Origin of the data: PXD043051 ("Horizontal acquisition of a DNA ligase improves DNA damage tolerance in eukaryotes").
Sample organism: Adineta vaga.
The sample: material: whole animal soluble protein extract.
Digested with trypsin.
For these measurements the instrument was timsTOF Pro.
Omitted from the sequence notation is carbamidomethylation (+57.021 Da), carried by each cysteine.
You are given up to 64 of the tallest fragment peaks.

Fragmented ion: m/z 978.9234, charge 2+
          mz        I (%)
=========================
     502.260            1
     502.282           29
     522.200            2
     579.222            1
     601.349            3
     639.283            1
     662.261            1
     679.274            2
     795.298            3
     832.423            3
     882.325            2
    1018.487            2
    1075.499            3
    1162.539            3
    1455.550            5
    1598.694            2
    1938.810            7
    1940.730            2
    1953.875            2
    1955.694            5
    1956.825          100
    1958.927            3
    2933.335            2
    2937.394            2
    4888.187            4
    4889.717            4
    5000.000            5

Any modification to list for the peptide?
No modifications to list.

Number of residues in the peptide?
18 residues in total.

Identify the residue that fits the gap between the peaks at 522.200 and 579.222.
The spacing of 57.022 matches glycine (G), whose residue mass is 57.021.

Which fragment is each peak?
502.282: y4+; 601.349: y5+; 832.423: y7+; 1018.487: y9+; 1075.499: y10+; 1162.539: y11+; 639.283: y12++; 1598.694: y15+; 522.200: b4+; 579.222: b5+; 795.298: b7+; 882.325: b8+; 1455.550: b14+; 662.261: b6-H2O+; 1956.825: precursor+

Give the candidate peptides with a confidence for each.
WGDYGTDSGGECAVPMVR - very strong

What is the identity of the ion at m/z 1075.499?
m/z 1075.499 corresponds to y10+, i.e. the last 10 residues (GGECAVPMVR), charge 1+.

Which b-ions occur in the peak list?
b4, b5, b7, b8 and b14.